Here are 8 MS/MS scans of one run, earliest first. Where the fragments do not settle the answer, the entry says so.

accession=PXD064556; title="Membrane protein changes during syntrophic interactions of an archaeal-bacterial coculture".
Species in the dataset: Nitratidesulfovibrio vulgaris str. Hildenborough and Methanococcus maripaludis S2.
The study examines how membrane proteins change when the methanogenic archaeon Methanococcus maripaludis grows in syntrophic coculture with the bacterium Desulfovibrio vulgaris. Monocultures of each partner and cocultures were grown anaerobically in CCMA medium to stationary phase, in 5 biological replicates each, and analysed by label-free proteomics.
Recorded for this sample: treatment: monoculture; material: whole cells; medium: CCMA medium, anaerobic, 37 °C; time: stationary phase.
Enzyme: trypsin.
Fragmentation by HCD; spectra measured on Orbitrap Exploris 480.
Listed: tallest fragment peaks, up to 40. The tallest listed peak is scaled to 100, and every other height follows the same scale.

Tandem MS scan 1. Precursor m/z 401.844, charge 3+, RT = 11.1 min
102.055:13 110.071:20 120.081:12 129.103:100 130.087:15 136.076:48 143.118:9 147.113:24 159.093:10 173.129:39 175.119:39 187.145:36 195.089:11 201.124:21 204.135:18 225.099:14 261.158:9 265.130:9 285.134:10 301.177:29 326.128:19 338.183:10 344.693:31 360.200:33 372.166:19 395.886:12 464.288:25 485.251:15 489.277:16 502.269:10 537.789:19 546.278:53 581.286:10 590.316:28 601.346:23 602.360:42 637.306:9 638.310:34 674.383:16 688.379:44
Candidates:
- GHMMEEDINK (highly likely)
Theoretical neutral mass: 1202.5060 Da
Precursor neutral mass: 1202.510 Da
Assigned peaks:
102.055: imm. E
110.071: imm. H
129.103: y(1)-H2O
130.087: y(1)-NH3
147.113: y(1)
195.089: b(2)
261.158: y(2)
326.128: b(3)
Apparently also in the isolation window: ISHFIGK (2+), giving b(2) 201.124, y(2) 204.135, b(3) 338.183, y(4) 464.288, b(4) 485.251, y(5) 601.346, y(6) 688.379

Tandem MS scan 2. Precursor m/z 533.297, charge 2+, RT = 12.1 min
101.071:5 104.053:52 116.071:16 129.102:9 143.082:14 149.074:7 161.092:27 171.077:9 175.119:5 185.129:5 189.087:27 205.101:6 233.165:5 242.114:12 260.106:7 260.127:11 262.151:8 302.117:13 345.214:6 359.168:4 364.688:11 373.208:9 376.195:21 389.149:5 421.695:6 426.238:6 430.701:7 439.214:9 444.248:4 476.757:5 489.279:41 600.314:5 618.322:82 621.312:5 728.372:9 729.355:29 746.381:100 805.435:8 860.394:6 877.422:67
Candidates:
- IFAIHAEHK (about even)
- LFAIHAEHK (less likely)
Precursor neutral mass: 1064.579 Da
Assigned peaks (best match):
129.102: y(1)-H2O
233.165: a(2)
476.757: y(8)(2+)
621.312: y(5)
805.435: y(7)
Apparently also in the isolation window: STMQELNSR (2+), giving y(1) 175.119, b(2) 189.087, y(2) 262.151, y(3) 376.195, y(4) 489.279, y(5) 618.322, y(6) 746.381, y(7) 877.422

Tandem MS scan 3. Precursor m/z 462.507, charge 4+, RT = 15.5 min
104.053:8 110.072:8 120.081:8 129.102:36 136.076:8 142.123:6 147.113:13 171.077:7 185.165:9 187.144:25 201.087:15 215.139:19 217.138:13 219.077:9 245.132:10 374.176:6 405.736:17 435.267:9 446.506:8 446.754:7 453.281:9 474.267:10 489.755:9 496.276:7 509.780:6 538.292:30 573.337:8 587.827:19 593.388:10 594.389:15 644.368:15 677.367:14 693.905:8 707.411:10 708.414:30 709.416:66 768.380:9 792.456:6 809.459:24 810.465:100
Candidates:
- M[Oxidation]EALVLVGHGSRLPHSK (highly likely)
Theoretical neutral mass: 1845.9883 Da
Precursor neutral mass: 1845.999 Da
Assigned peaks:
104.053: imm. M
110.072: imm. H
129.102: y(1)-H2O
147.113: y(1)
446.506: precursor-CH4SO(4+)
446.754: precursor-CH4SO(4+) isotope
496.276: b(5)-CH4SO
509.780: y(9)(2+)
538.292: y(10)(2+)
587.827: y(11)(2+)
644.368: y(12)(2+)
693.905: y(13)(2+)

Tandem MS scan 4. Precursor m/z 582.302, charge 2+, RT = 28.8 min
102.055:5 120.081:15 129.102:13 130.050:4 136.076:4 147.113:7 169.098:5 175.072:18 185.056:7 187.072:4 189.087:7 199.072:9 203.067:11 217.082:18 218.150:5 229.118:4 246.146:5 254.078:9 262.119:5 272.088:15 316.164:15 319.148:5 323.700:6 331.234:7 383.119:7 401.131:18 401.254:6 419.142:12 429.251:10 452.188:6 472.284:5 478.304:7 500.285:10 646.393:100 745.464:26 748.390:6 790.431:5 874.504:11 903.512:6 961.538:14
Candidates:
- DSSEVPAFLAK (almost certain)
Theoretical neutral mass: 1162.5870 Da
Precursor neutral mass: 1162.589 Da
Assigned peaks:
102.055: imm. E
120.081: imm. F
129.102: y(1)-H2O
147.113: y(1)
169.098: internal PA
175.072: a(2)
185.056: b(2)-H2O
189.087: internal SE-CO
199.072: internal SE-H2O
203.067: b(2)
217.082: internal SE
218.150: y(2)
229.118: internal EV
272.088: b(3)-H2O
316.164: internal PAF
323.700: y(6)(2+)
331.234: y(3)
401.131: b(4)-H2O
419.142: b(4)
429.251: internal PAFL
478.304: y(4)
500.285: internal PAFLA
646.393: y(6)
745.464: y(7)
874.504: y(8)
961.538: y(9)

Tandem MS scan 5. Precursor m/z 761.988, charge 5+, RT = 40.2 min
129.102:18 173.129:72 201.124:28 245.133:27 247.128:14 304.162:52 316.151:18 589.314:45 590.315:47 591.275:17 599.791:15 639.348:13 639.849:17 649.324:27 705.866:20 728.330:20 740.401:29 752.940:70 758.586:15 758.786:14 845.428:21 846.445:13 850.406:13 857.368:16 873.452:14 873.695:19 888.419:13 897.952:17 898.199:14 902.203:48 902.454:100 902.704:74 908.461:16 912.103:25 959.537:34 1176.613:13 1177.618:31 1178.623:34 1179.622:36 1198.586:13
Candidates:
- SLDIGRFGIIADGKDKEYSNSEIVDILEHATDER (about even)
- SLDIGRFGLIADGKDKEYSNSEIVDILEHATDER (about even)
Precursor neutral mass: 3804.904 Da
Assigned peaks (best match):
173.129: a(2)
201.124: b(2)
304.162: y(2)
316.151: b(3)
591.275: y(5)
599.791: y(10)(2+)
649.324: y(11)(2+)
705.866: y(12)(2+)
728.330: y(6)
758.586: precursor-NH3(5+)
758.786: precursor-NH3(5+) isotope
846.445: b(8)
857.368: y(7)
888.419: y(23)(3+)
908.461: b(25)(3+)
912.103: y(24)(3+)
959.537: b(9)
1198.586: y(10)

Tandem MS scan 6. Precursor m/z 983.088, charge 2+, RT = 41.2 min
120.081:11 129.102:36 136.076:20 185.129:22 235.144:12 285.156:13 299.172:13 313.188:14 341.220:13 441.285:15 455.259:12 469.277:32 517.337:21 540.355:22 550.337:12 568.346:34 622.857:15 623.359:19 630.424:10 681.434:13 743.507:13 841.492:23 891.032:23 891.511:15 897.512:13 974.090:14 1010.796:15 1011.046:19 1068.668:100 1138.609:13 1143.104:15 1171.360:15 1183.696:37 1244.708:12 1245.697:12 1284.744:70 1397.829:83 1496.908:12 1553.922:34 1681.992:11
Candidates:
- LAVGAGVLTDPEVLIKEIK (almost certain)
Theoretical neutral mass: 1964.1558 Da
Precursor neutral mass: 1964.161 Da
Assigned peaks:
129.102: y(1)-H2O
185.129: b(2)
285.156: internal VGAG
299.172: internal AVGA
341.220: b(4)
441.285: a(6)
469.277: b(6)
517.337: y(4)
540.355: a(7)
550.337: b(7)-H2O
568.346: b(7)
630.424: y(5)
681.434: b(8)
743.507: y(6)
841.492: y(16)(2+)
891.032: y(17)(2+)
897.512: b(10)
974.090: precursor-H2O(2+)
1068.668: y(9)
1183.696: y(10)
1284.744: y(11)
1397.829: y(12)
1496.908: y(13)
1553.922: y(14)
1681.992: y(16)

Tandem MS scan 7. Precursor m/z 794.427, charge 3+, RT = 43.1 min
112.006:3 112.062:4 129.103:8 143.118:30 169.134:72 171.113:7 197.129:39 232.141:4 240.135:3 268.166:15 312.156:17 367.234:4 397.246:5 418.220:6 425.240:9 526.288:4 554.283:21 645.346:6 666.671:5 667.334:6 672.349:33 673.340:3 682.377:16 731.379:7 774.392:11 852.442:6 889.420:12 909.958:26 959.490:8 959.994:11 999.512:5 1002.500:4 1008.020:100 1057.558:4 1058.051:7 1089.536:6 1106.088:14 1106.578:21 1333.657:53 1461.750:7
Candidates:
- GIPVPVDLEKPFSIDENLWGR (almost certain)
Theoretical neutral mass: 2380.2427 Da
Precursor neutral mass: 2380.259 Da
Assigned peaks:
143.118: a(2)
169.134: internal PV-CO
171.113: b(2)
197.129: internal PV
232.141: y(2)
268.166: b(3)
312.156: internal PVD
367.234: b(4)
418.220: y(3)
425.240: internal PVDL
554.283: internal PVDLE
645.346: y(5)
667.334: y(11)(2+)
682.377: internal PVDLEK
731.379: y(12)(2+)
774.392: y(6)
852.442: y(14)(2+)
889.420: y(7)
909.958: y(15)(2+)
959.490: y(16)(2+)
959.994: y(16)(2+) isotope
999.512: y(17)-NH3(2+)
1002.500: y(8)
1008.020: y(17)(2+)
1057.558: y(18)(2+)
1058.051: y(18)(2+) isotope
1089.536: y(9)
1106.088: y(19)(2+)
1333.657: y(11)
1461.750: y(12)

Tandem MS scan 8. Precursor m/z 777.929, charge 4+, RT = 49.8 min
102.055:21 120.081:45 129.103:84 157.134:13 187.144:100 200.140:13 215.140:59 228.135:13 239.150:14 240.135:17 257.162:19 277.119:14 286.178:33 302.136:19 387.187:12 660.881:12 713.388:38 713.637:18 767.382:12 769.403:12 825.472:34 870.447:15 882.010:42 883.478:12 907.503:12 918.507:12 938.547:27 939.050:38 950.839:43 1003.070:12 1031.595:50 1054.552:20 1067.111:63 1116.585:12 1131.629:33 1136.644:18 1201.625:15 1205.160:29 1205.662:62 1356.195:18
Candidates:
- TLAISDVFEAGEIIDTLAITKGKGFQGSVK (highly likely)
Theoretical neutral mass: 3107.6754 Da
Precursor neutral mass: 3107.687 Da
Assigned peaks:
102.055: imm. E
120.081: imm. F
129.103: y(1)-H2O
187.144: a(2)
215.140: b(2)
277.119: internal FE
286.178: b(3)
302.136: internal SDV
387.187: internal AISD
660.881: y(13)(2+)
825.472: y(16)(2+)
882.010: y(17)(2+)
907.503: y(9)
938.547: y(18)(2+)
939.050: y(18)(2+) isotope
1003.070: y(19)(2+)
1031.595: y(20)(2+)
1067.111: y(21)(2+)
1131.629: y(22)(2+)
1136.644: y(11)
1205.160: y(23)(2+)
1205.662: y(23)(2+) isotope